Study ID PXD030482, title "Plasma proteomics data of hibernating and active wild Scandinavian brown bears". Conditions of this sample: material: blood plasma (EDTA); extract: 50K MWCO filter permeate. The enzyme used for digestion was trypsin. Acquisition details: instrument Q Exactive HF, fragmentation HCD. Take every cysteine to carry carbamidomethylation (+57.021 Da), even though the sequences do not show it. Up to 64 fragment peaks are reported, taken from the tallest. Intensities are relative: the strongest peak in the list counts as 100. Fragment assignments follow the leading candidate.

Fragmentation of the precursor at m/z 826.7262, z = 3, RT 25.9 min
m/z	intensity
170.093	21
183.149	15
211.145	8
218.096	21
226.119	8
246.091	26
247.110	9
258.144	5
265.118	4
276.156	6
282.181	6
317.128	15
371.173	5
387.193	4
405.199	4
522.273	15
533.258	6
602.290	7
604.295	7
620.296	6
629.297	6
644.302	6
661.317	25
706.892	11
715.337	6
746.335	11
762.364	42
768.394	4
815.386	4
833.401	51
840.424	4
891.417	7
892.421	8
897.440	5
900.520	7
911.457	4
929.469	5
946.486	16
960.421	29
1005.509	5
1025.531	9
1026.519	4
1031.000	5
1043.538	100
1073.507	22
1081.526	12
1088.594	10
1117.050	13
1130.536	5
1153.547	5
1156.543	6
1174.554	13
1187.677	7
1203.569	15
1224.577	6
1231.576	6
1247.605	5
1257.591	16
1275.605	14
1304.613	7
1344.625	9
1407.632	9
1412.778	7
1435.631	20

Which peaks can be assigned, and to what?
| m/z | ion |
|---|---|
| 183.149 | internal PL-CO |
| 211.145 | internal PL |
| 218.096 | a2 |
| 246.091 | b2 |
| 258.144 | y2-H2O |
| 276.156 | y2 |
| 282.181 | internal PLA |
| 317.128 | b3 |
| 371.173 | internal CPL |
| 405.199 | y3 |
| 522.273 | y10^2 |
| 533.258 | y4 |
| 602.290 | y11^2 |
| 604.295 | y5 |
| 629.297 | b12-H2O^2 |
| 644.302 | y12-NH3^2 |
| 661.317 | y6 |
| 762.364 | y7 |
| 815.386 | y8-H2O |
| 833.401 | y8 |
| 946.486 | y9 |
| 960.421 | b9 |
| 1025.531 | y10-H2O |
| 1026.519 | y10-NH3 |
| 1031.000 | y19^2 |
| 1043.538 | y10 |
| 1073.507 | b10 |
| 1081.526 | y20^2 |
| 1117.050 | y21^2 |
| 1156.543 | b11-H2O |
| 1174.554 | b11 |
| 1203.569 | y11 |
| 1247.605 | a12 |
| 1257.591 | b12-H2O |
| 1275.605 | b12 |
| 1304.613 | y12 |
| 1407.632 | a13 |
| 1435.631 | b13 |

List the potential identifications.
NMATGDRVDITTCPLATGAQEEK
Probability: 0.99

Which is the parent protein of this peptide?
Cystatin E/M (CST6, A0A452S472, Ursus americanus), residues 101 to 123; the same sequence is also encoded elsewhere (other genes: 1).

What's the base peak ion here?
At m/z 1043.538 the ion is y10, which denotes the last 10 residues (PLATGAQEEK), charge 1+.

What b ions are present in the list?
b2, b3, b9, b10, b11, b12 and b13.

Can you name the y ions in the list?
y2, y3, y4, y5, y6, y7, y8, y9, y10, y11, y12, y19, y20 and y21.